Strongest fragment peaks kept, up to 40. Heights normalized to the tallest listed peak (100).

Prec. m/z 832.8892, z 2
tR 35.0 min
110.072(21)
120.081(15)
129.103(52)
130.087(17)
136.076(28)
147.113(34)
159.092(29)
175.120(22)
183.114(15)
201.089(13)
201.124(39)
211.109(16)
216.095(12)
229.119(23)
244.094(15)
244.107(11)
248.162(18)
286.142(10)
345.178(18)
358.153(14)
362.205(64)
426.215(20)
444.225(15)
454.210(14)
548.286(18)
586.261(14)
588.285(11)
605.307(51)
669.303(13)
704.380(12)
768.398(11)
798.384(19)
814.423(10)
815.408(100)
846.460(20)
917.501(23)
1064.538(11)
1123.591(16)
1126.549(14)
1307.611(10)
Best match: EVEDQM[Oxidation]ASLQEELK (confidence 90%)
Modified residues: oxidation on M6
Elemental formula: C68H113N17O29S
Monoisotopic mass: 1663.7611 Da
Precursor mass error: +1.7 ppm
Bond coverage: 6 of 13
What each peak is: 129.103 is y1-H2O, 130.087 is y1-NH3, 147.113 is y1, 201.124 is a2, 211.109 is b2-H2O, 229.119 is b2, 588.285 is y10-NH3(2+), 846.460 is y7, 917.501 is y8, 1064.538 is y9, 1307.611 is y11

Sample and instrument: The proteins had been digested by trypsin. Fragmentation was done with HCD.